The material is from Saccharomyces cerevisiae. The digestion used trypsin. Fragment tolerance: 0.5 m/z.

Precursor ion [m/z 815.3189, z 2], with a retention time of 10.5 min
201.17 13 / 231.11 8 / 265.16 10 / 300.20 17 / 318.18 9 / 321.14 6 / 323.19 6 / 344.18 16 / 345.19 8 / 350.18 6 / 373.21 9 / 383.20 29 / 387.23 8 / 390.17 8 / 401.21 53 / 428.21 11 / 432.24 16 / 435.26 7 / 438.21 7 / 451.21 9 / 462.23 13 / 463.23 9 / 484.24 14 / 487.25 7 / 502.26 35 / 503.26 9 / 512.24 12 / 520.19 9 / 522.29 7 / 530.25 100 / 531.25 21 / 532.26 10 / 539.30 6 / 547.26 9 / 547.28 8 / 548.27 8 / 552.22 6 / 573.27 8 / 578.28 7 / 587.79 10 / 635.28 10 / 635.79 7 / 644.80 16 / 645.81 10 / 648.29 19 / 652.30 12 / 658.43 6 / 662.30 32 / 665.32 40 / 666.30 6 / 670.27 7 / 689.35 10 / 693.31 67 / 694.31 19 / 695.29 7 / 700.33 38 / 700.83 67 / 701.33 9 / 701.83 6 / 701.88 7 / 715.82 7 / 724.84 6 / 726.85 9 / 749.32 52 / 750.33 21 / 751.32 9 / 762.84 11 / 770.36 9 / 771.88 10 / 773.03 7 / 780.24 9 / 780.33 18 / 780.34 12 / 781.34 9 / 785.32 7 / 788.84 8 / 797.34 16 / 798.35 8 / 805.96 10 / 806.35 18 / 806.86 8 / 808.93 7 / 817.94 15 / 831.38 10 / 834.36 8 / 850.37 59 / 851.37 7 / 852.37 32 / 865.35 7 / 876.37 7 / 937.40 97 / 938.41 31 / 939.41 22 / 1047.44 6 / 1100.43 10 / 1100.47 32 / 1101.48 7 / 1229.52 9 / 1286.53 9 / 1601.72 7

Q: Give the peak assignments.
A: {"y3 +C[+57.0215]PR": 432.24, "y4 +D": 547.26, "y5 +D": 662.30, "y6 +S": 749.32, "y7 +T": 850.37, "y8 +S": 937.40, "y9 +Y": 1100.47, "y10 +E": 1229.52, "y11 +G": 1286.53, "y12++ +L": 700.33, "b2 +DD": 231.11, "b3 +L": 344.18, "b4 +G": 401.21, "b5 +E": 530.25, "b6 +Y": 693.31, "b7 +S": 780.33, "b4-H2O": 383.20, "b5-H2O": 512.24, "a4": 373.21, "a5": 502.26, "a6": 665.32, "p-H2O++": 806.35, "b5 isotope": 531.25, "b6 isotope": 694.31, "y6 isotope": 750.33, "y7 isotope": 851.37, "y8 isotope": 938.41, "y9 isotope": 1101.48}

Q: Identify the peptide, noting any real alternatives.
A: DDLGEYSTSDDC[+57.0215]PR
Estimated confidence: 99%
Runners-up: none in contention

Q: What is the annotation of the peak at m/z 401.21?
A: m/z 401.21 is b4: the first 4 residues (DDLG), charge 1+.